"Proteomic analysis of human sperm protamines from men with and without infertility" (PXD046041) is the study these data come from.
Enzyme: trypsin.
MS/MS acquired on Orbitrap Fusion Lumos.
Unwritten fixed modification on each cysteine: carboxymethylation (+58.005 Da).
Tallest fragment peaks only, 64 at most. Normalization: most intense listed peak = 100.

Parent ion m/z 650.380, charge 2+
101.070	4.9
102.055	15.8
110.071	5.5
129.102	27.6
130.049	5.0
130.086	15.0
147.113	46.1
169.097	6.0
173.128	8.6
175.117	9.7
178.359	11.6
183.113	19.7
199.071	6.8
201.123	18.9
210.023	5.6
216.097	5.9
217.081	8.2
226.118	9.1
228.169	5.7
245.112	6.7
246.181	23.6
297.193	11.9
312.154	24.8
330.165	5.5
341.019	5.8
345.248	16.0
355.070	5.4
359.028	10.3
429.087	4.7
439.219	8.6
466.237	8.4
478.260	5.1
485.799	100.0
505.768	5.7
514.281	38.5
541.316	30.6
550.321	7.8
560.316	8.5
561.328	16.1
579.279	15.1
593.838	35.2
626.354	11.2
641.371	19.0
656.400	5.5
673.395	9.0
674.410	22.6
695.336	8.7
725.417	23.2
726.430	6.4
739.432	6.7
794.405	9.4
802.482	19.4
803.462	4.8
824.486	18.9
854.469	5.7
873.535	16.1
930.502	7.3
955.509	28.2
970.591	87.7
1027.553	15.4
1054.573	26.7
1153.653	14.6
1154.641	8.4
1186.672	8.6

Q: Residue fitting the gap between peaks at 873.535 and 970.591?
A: The gap is 97.056, which matches proline (P), residue mass 97.053.

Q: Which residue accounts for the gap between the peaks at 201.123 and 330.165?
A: Here the gap is 129.042, a match for glutamate (E) with its residue mass of 129.043.

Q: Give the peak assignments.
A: 147.113 (y1 +K), 246.181 (y2 +V), 345.248 (y3 +V), 561.328 (y5 +TD), 674.410 (y6 +I), 873.535 (y8 +AK), 970.591 (y9 +P), 485.799 (y9++), 550.321 (y10++ +E), 1186.672 (y11 +S), 593.838 (y11++), 201.123 (b2 +LS), 330.165 (b3 +E), 626.354 (b6 +PAK), 739.432 (b7 +I), 955.509 (b9 +TD), 478.260 (b9++), 1054.573 (b10 +V), 1153.653 (b11 +V), 129.102 (y1-H2O), 130.086 (y1-NH3), 228.169 (y2-H2O), 656.400 (y6-H2O), 541.316 (y10-H2O++), 183.113 (b2-H2O), 312.154 (b3-H2O), 173.128 (a2), 641.371 (precursor-H2O++), 169.097 (PA internal), 199.071 (SE-H2O internal), 217.081 (SE internal), 297.193 (PAK internal), 102.055 (immonium E)

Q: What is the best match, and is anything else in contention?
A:
1) LSEPAKITDVVK - very strong, 99%

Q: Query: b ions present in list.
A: b2, b3, b6, b7, b9, b10 and b11.

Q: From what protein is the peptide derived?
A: Kallikrein-2 (KLK2, P20151), residues 126 to 137.

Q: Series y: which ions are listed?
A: y1, y2, y3, y5, y6, y8, y9, y10 and y11.